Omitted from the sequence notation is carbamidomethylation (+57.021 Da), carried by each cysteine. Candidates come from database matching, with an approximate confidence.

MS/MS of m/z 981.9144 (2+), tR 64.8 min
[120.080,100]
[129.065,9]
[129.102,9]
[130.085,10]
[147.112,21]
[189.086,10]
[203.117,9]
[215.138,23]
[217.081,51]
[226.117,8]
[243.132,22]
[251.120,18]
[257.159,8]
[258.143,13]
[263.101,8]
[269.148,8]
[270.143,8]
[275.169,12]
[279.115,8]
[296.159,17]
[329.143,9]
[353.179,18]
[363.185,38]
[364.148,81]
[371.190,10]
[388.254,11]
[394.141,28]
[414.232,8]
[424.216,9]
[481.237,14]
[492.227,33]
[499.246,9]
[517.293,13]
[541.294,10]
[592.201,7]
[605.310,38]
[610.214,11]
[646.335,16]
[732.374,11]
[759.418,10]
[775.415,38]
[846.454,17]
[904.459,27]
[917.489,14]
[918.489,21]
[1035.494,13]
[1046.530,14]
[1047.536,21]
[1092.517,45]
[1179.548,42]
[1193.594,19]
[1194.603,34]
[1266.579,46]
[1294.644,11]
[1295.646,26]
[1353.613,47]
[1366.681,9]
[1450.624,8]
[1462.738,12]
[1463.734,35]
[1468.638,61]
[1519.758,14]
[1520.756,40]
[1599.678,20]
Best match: TDFMDSSSGMEGLLESEK
Chance of being right: 99%
Close rivals: none
Calculated mass: 1961.8234 Da; Bond coverage: 14 of 17; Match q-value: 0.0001; Protein match: Major antigen-like (LOC116302485, A0A6P8ILG1); Measured neutral mass: 1961.814 Da; Termini: one end was not made by the enzyme; Order taken from the database: T1-D2, G12-L13, S16-E17
Matched peaks:
120.08 Imm-F
129.10 y1-H2O+
130.09 y1-NH3+
147.11 y1+
189.09 a2+
215.14 internal LE-CO
217.08 b2+
243.13 internal LE
251.12 internal FM-CO
258.14 y2-H2O+
263.10 internal DF
279.12 internal FM
363.19 y3+
364.15 b3+
394.14 internal DFM
492.23 y4+
592.20 b5-H2O+
605.31 y5+
610.21 b5+
775.42 y7+
904.46 y8+
1035.49 y9+
1092.52 y10+
1179.55 y11+
1266.58 y12+
1353.61 y13+
1450.62 y14-H2O+
1468.64 y14+
1599.68 y15+

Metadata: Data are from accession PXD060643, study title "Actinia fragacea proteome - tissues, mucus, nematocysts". This sample is of Actinia fragacea origin. Proteome survey of the sea anemone Actinia fragacea, comparing the venomous nematocyst extract with four tissues (acrorhagi, tentacles, mesenteric filaments, column) and mucus secretion. Nematocysts were isolated from pooled tentacles of specimen batches, and tissues and mucus were dissected from three specimens, to catalogue toxins, antimicrobial peptides and other bioactive proteins. Conditions of this sample: extract: SDT buffer protein extract, trypsin digest. Protein cleavage by trypsin. Which instrument and fragmentation? Q Exactive HF and HCD.